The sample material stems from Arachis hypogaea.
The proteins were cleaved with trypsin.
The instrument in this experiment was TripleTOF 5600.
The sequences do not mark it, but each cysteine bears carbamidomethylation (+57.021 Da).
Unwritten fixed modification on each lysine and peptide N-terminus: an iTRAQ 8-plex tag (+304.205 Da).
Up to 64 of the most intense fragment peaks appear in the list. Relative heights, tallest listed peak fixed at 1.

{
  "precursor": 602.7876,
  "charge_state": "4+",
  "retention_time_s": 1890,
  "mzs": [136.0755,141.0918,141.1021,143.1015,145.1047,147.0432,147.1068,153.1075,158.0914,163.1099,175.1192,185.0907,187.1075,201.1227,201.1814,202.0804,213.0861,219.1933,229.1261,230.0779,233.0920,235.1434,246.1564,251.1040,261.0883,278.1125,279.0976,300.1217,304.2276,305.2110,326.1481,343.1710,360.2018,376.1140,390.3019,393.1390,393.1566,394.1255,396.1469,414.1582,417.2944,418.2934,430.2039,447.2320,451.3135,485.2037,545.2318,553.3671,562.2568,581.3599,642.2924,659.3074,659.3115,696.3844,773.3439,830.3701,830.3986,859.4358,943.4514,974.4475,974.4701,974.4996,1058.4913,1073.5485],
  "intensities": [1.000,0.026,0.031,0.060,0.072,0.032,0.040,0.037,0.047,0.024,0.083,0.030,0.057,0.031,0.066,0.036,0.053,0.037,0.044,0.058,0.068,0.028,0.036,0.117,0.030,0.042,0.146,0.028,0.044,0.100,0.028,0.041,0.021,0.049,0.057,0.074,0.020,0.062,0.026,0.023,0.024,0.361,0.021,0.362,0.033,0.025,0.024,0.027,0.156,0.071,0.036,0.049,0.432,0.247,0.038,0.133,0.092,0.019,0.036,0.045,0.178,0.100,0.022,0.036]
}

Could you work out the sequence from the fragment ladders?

The neutral mass calculated from the precursor m/z 602.7876 and charge 4+ is 2407.121 Da.

Stepping through the y ions from the C-terminus, beginning from water plus a proton (19.018):
y1 175.1192: +156.1014 = R
y2 246.1564: +71.0372 = A
y3 360.2018: +114.0454 = N
y4 447.2320: +87.0302 = S
y5 562.2568: +115.0248 = D
y6 659.3115: +97.0547 = P
y7 773.3439: +114.0324 = N
y8 830.3701: +57.0262 = G
y9 943.4514: +113.0813 = L/I
y10 1058.4913: +115.0399 = D
From the final y ion to the full peptide (MH+): 1349.64 = residues left unassigned

Stepping through the b ions from the N-terminus, beginning from a proton (1.007):
b1 418.2934: +417.2861 = L/I with the terminal +304.21
b2 581.3599: +163.0665 = Y
b3 696.3844: +115.0245 = D
b4 859.4358: +163.0514 = Y
b5 974.4701: +115.0343 = D
b6 1073.5485: +99.0784 = V

Across the two ladders, b 1073.5485 to the complement of y 1058.4913: 277.10 = a gap that could be N + Y

Putting the steps together: LYDYDV[277.10 Da]DLGNPDSNAR. This is not a full sequence. L = Leu or Ile.

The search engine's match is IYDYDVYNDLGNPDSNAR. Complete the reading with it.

YN accounts for the 277.10 gap (calc. 277.106).
Its calculated mass is 2407.123 Da, and the precursor gives 2407.121.

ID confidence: confident
Peak identities:
y1+	175.1192
y2+	246.1564
y3+	360.2018
y4+	447.2320
y5+	562.2568
y6+	659.3115
y7+	773.3439
y8+	830.3701
y9+	943.4514
y10+	1058.4913
b1+	418.2934
b2+	581.3599
b3+	696.3844
b4+	859.4358
b5+	974.4701
b6+	1073.5485
y1-NH3+	158.0914
y2-NH3+	229.1261
y3-NH3+	343.1710
y4-NH3+	430.2039
y5-NH3+	545.2318
y6-NH3+	642.2924
y12-H2O++	659.3074
a1+	390.3019
a2+	553.3671
int(PD-CO)	185.0907
int(SN)	202.0804
int(PD)	213.0861
int(ND)	230.0779
int(YD-CO)	251.1040
int(YN)	278.1125
int(YD)	279.0976
int(YND)	393.1390
int(DYD)	394.1255
int(NPDS)	414.1582
immonium Y	136.0755
tag ion	305.2110